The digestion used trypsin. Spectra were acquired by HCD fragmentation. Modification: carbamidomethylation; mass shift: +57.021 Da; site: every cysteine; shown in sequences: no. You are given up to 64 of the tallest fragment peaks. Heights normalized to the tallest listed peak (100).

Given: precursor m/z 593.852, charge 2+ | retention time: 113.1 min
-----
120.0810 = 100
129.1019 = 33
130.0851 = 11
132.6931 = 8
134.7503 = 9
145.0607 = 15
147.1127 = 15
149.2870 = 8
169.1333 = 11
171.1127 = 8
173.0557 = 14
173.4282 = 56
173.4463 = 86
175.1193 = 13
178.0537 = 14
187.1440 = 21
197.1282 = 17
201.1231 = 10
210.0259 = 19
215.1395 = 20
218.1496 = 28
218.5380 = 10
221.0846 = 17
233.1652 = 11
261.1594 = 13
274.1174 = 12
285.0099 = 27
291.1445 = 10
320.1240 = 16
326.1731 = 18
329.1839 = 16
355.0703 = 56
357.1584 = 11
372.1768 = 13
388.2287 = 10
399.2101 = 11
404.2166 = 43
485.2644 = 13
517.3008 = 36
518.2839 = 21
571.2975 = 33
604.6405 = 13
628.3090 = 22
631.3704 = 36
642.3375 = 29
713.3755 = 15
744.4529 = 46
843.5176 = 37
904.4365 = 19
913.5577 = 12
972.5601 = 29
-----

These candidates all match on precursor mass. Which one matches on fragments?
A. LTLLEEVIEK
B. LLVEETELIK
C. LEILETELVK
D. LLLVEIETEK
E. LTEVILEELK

(E)
A count of matched b and y ions gives 3 for A, 1 for B, 1 for C, 1 for D and 7 for E.

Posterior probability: 0.99
Labelled peaks:
147.1127,y1 +K
518.2839,y4 +EEL
631.3704,y5 +L
744.4529,y6 +I
843.5176,y7 +V
972.5601,y8 +E
215.1395,b2 +LT
129.1019,y1-H2O
130.0851,y1-NH3
197.1282,b2-H2O
326.1731,b3-H2O
187.1440,a2
372.1768,int(LEE)
485.2644,int(ILEE)
Likely co-fragmented peptide: TPVCGIFVDFATASHR (3+), giving y1 175.1193, y3 399.2101, y5 571.2975, b6 628.3090, y6 642.3375